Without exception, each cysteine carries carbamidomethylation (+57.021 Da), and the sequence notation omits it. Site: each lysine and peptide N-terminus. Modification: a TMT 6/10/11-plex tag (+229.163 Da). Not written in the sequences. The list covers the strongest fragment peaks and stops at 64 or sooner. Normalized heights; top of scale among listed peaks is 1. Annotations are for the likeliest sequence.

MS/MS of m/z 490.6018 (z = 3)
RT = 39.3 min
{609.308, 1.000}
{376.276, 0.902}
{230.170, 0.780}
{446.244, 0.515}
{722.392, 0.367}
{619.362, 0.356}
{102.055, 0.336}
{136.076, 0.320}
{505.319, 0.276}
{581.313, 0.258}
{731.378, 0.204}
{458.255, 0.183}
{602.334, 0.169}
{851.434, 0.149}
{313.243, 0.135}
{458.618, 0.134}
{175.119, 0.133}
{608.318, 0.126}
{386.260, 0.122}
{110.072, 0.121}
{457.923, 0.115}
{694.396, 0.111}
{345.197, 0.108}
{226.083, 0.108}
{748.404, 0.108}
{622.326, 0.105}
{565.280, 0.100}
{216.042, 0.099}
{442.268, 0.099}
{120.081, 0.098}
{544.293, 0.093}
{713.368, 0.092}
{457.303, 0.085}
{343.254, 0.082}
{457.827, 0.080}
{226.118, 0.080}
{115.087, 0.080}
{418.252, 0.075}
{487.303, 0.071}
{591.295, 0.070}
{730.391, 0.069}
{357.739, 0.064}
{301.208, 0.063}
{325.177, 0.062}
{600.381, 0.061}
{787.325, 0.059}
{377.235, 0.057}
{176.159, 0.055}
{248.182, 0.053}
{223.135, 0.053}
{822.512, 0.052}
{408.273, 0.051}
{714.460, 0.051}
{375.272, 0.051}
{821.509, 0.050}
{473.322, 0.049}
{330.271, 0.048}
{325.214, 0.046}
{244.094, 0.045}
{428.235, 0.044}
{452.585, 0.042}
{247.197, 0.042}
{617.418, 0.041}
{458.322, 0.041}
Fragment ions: 102.055 (immonium E), 136.076 (immonium Y), 226.083 (int EN-H2O), 230.170 (tag ion), 244.094 (int EN), 345.197 (b1), 376.276 (y1), 418.252 (a2), 428.235 (b2-H2O), 446.244 (b2), 487.303 (y2-H2O), 505.319 (y2), 581.313 (a3), 591.295 (b3-H2O), 602.334 (y3-NH3), 609.308 (b3), 619.362 (y3), 694.396 (a4), 722.392 (b4), 730.391 (y4-H2O), 731.378 (y4-NH3), 748.404 (y4), 851.434 (b5)
Proposed sequence: DTYLENEK [99%]
Modifications: only the fixed ones; Mass error: +1.4 ppm; Share of listed intensity explained: 66%; Bonds covered: 7 of 7; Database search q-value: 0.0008; Organism: Mus musculus; Order taken from the database: none

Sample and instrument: Organism of origin: Mus musculus. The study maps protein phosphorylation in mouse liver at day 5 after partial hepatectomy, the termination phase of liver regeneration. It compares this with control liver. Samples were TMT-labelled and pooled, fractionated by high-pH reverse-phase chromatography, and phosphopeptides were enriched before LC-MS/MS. Sample conditions: material: liver; extract: phosphopeptides (IMAC enrichment). The peptides come from proteins digested with trypsin. MS instrument: Q Exactive Plus | fragmentation: HCD.